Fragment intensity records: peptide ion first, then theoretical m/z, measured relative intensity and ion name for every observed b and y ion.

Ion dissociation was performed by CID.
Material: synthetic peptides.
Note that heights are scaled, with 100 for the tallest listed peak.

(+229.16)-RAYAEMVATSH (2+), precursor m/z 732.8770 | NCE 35
	243.109  19 (y2)
	344.156  26 (y3)
	386.271  9 (b1)
	387.676  1 (y7²⁺)
	410.729  6 (b5²⁺)
	415.194  27 (y4)
	457.308  5 (b2)
	476.250  21 (b6²⁺)
	514.262  13 (y5)
	525.784  51 (b7²⁺)
	540.245  1 (y10²⁺)
	561.302  96 (b8²⁺)
	611.826  88 (b9²⁺)
	620.372  10 (b3)
	645.302  29 (y6)
	655.342  90 (b10²⁺)
	691.409  14 (b4)
	774.345  4 (y7)
	820.451  46 (b5)
	845.382  5 (y8)
	951.492  32 (b6)
	1008.445  3 (y9)
	1050.560  73 (b7)
	1079.483  11 (y10)
	1121.598  72 (b8)
	1222.645  53 (b9)
	1309.677  100 (b10)

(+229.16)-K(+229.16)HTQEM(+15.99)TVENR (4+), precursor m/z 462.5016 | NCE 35
	175.119  7 (y1)
	259.140  5 (y4²⁺)
	275.850  4 (b3³⁺)
	289.162  20 (y2)
	294.218  4 (b1²⁺)
	309.664  7 (y5²⁺)
	318.536  16 (b4³⁺)
	361.550  53 (b5³⁺)
	362.747  25 (b2²⁺)
	383.182  11 (y6²⁺)
	410.562  100 (b6³⁺)
	413.271  16 (b3²⁺)
	418.204  69 (y3)
	420.859  5 (y10³⁺)
	444.245  51 (b7³⁺)
	447.703  22 (y7²⁺)
	477.300  42 (b4²⁺)
	511.732  2 (y8²⁺)
	517.273  25 (y4)
	520.281  13 (b9³⁺)
	541.822  53 (b5²⁺)
	558.296  4 (b10³⁺)
	562.256  5 (y9²⁺)
	615.339  18 (b6²⁺)
	618.321  35 (y5)
	665.863  18 (b7²⁺)
	715.397  4 (b8²⁺)
	765.356  5 (y6)
	894.399  2 (y7)

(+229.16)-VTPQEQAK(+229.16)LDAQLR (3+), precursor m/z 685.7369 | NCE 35
	288.203  1 (y2)
	301.666  7 (y5²⁺)
	329.239  12 (b1)
	416.262  1 (y3)
	430.286  15 (b2)
	487.299  75 (y4)
	536.837  3 (y7²⁺)
	572.356  5 (y8²⁺)
	602.326  5 (y5)
	636.385  23 (y9²⁺)
	655.398  5 (b4)
	670.901  20 (b8²⁺)
	700.907  2 (y10²⁺)
	715.410  4 (y6)
	727.443  7 (b9²⁺)
	764.936  2 (y11²⁺)
	784.956  100 (b10²⁺)
	813.462  20 (y12²⁺)
	820.475  8 (b11²⁺)
	863.986  20 (y13²⁺)
	884.504  11 (b12²⁺)
	912.499  3 (b6)
	941.046  17 (b13²⁺)
	983.536  1 (b7)
	1072.668  1 (y7)
	1143.705  1 (y8)

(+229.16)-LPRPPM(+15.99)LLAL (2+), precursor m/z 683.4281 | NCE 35
	343.254  75 (b1)
	582.362  50 (b8²⁺)
	617.881  100 (b9²⁺)
	1023.602  100 (y9)

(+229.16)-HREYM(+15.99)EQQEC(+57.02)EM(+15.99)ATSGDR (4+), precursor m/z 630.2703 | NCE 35
	268.127  2 (y5²⁺)
	290.146  4 (y2)
	326.690  1 (b3²⁺)
	347.167  16 (y3)
	377.163  6 (y7²⁺)
	407.196  2 (b7³⁺)
	434.199  31 (y4)
	441.685  5 (y8²⁺)
	449.882  8 (b8³⁺)
	481.739  5 (b5²⁺)
	492.896  32 (b9³⁺)
	521.700  9 (y9²⁺)
	535.247  46 (y5)
	546.261  17 (b6²⁺)
	586.221  2 (y10²⁺)
	589.254  28 (b11³⁺)
	606.284  36 (y6)
	610.290  75 (b7²⁺)
	638.266  28 (b12³⁺)
	652.373  3 (b3)
	661.945  16 (b13³⁺)
	674.319  48 (b8²⁺)
	695.627  52 (b14³⁺)
	724.638  7 (b15³⁺)
	738.841  100 (b9²⁺)
	743.645  1 (b16³⁺)
	753.320  17 (y7)
	781.987  4 (b17³⁺)
	818.856  42 (b10²⁺)
	882.362  9 (y8)
	883.377  46 (b11²⁺)
	956.895  17 (b12²⁺)
	992.413  8 (b13²⁺)
	1042.393  3 (y9)
	1042.937  1 (b14²⁺)

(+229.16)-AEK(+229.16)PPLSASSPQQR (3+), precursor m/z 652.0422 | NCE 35
	301.207  14 (b1)
	394.258  86 (b3²⁺)
	430.250  45 (b2)
	431.236  10 (y3)
	442.784  34 (b4²⁺)
	487.257  7 (y9²⁺)
	491.310  3 (b5²⁺)
	528.289  28 (y4)
	535.783  3 (y10²⁺)
	547.852  93 (b6²⁺)
	584.309  24 (y11²⁺)
	591.368  45 (b7²⁺)
	615.321  21 (y5)
	626.887  52 (b8²⁺)
	670.403  34 (b9²⁺)
	702.353  38 (y6)
	713.919  100 (b10²⁺)
	762.938  79 (y12²⁺)
	773.390  38 (y7)
	787.508  31 (b3)
	826.475  52 (b12²⁺)
	827.460  52 (y13²⁺)
	860.422  100 (y8)
	884.561  7 (b4)
	890.504  52 (b13²⁺)
	973.506  10 (y9)
	1070.559  24 (y10)
	1167.612  76 (y11)
	1426.831  3 (b10)

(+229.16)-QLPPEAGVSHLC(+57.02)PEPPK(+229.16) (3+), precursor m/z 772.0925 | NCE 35
	285.694  3 (y3²⁺)
	358.229  13 (b1)
	376.276  32 (y1)
	398.742  1 (y5²⁺)
	471.313  25 (b2)
	473.328  12 (y2)
	478.757  3 (y6²⁺)
	568.366  2 (b3)
	570.381  100 (y3)
	603.829  10 (y8²⁺)
	623.343  39 (b10²⁺)
	647.345  9 (y9²⁺)
	679.885  73 (b11²⁺)
	696.879  3 (y10²⁺)
	699.424  6 (y4)
	725.390  6 (y11²⁺)
	759.900  68 (b12²⁺)
	760.908  10 (y12²⁺)
	794.461  12 (b5)
	796.477  80 (y5)
	808.427  2 (b13²⁺)
	825.430  1 (y13²⁺)
	865.498  9 (b6)
	872.948  56 (b14²⁺)
	873.956  15 (y14²⁺)
	921.474  3 (b15²⁺)
	922.520  56 (b7)
	956.507  54 (y6)
	970.001  3 (b16²⁺)
	979.024  15 (y16²⁺)
	1021.588  26 (b8)
	1069.591  17 (y7)
	1108.620  26 (b9)
	1206.650  1 (y8)
	1245.679  3 (b10)
	1293.682  2 (y9)
	1358.763  3 (b11)

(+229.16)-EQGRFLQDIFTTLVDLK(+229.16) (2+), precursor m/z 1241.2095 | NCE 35
	376.276  8 (y1)
	487.271  1 (b2)
	489.360  71 (y2)
	602.320  4 (b8²⁺)
	604.387  18 (y3)
	658.862  4 (b9²⁺)
	700.394  5 (b4)
	703.455  9 (y4)
	732.396  4 (b10²⁺)
	816.539  9 (y5)
	817.982  3 (y12²⁺)
	833.444  4 (b12²⁺)
	847.462  1 (b5)
	889.986  4 (b13²⁺)
	891.516  2 (y13²⁺)
	917.587  6 (y6)
	939.520  5 (b14²⁺)
	960.546  3 (b6)
	997.033  28 (b15²⁺)
	998.077  39 (y15²⁺)
	1018.635  11 (y7)
	1053.575  24 (b16²⁺)
	1062.107  24 (y16²⁺)
	1088.605  7 (b7)
	1165.703  16 (y8)
	1203.632  100 (b8)
	1278.787  66 (y9)
	1316.716  12 (b9)
	1393.814  8 (y10)
	1463.784  9 (b10)
	1521.873  6 (y11)
	1564.832  4 (b11)
	1634.957  7 (y12)
	1665.880  5 (b12)
	1778.964  7 (b13)
	1782.025  5 (y13)
	1878.032  16 (b14)
	1993.059  78 (b15)
	1995.148  33 (y15)

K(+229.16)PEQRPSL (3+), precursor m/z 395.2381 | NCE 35
	132.102  3 (y1)
	219.134  5 (y2)
	228.163  5 (b2²⁺)
	236.648  2 (y4²⁺)
	292.684  10 (b3²⁺)
	300.677  5 (y5²⁺)
	316.187  12 (y3)
	356.713  25 (b4²⁺)
	365.198  12 (y6²⁺)
	413.725  100 (y7²⁺)
	434.764  16 (b5²⁺)
	455.318  31 (b2)
	472.288  9 (y4)
	483.290  7 (b6²⁺)
	526.806  20 (b7²⁺)
	584.361  2 (b3)
	600.346  18 (y5)
	712.419  3 (b4)
	729.389  18 (y6)

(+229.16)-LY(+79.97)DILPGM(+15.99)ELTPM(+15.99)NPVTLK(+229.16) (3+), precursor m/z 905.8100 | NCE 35
	343.254  6 (b1)
	345.242  2 (y4²⁺)
	376.276  26 (y1)
	393.768  2 (y5²⁺)
	450.789  2 (y6²⁺)
	489.360  9 (y2)
	524.307  1 (y7²⁺)
	572.833  37 (y8²⁺)
	586.284  2 (b2)
	590.407  9 (y3)
	623.357  15 (y9²⁺)
	679.899  4 (y10²⁺)
	689.476  4 (y4)
	701.311  4 (b3)
	744.421  4 (y11²⁺)
	786.529  41 (y5)
	814.395  13 (b4)
	817.938  3 (y12²⁺)
	846.449  8 (y13²⁺)
	894.975  34 (y14²⁺)
	927.479  100 (b5)
	951.518  6 (y15²⁺)
	1008.060  5 (y16²⁺)
	1024.532  2 (b6)
	1047.607  6 (y7)
	1065.573  2 (y17²⁺)
	1081.553  2 (b7)
	1144.660  40 (y8)
	1187.088  2 (y18²⁺)
	1228.589  6 (b8)
	1245.707  12 (y9)
	1357.631  5 (b9)
	1358.792  3 (y10)
	1470.715  8 (b10)
	1571.763  10 (b11)

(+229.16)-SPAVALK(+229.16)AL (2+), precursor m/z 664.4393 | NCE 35
	317.202  45 (b1)
	457.815  4 (y7²⁺)
	485.292  13 (b3)
	506.342  2 (y8²⁺)
	560.397  20 (y3)
	563.373  90 (b7²⁺)
	584.361  30 (b4)
	598.892  45 (b8²⁺)
	655.398  19 (b5)
	673.481  17 (y4)
	744.518  35 (y5)
	768.482  13 (b6)
	843.586  13 (y6)
	914.624  5 (y7)
	1011.676  100 (y8)

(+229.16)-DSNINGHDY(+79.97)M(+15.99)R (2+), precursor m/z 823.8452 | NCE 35
	322.154  4 (y2)
	345.197  68 (b1)
	432.229  9 (b2)
	437.649  4 (y6²⁺)
	484.243  6 (b7²⁺)
	494.671  4 (y7²⁺)
	541.757  8 (b8²⁺)
	546.272  33 (b3)
	551.213  1 (y8²⁺)
	565.184  67 (y3)
	608.234  2 (y9²⁺)
	651.750  26 (y10²⁺)
	659.356  47 (b4)
	663.272  14 (b9²⁺)
	680.211  20 (y4)
	736.789  48 (b10²⁺)
	773.399  59 (b5)
	817.270  4 (y5)
	830.421  7 (b6)
	874.291  31 (y6)
	967.479  23 (b7)
	988.334  25 (y7)
	1082.506  100 (b8)
	1101.418  9 (y8)
	1215.461  4 (y9)
	1302.493  42 (y10)
	1325.536  6 (b9)
	1472.572  10 (b10)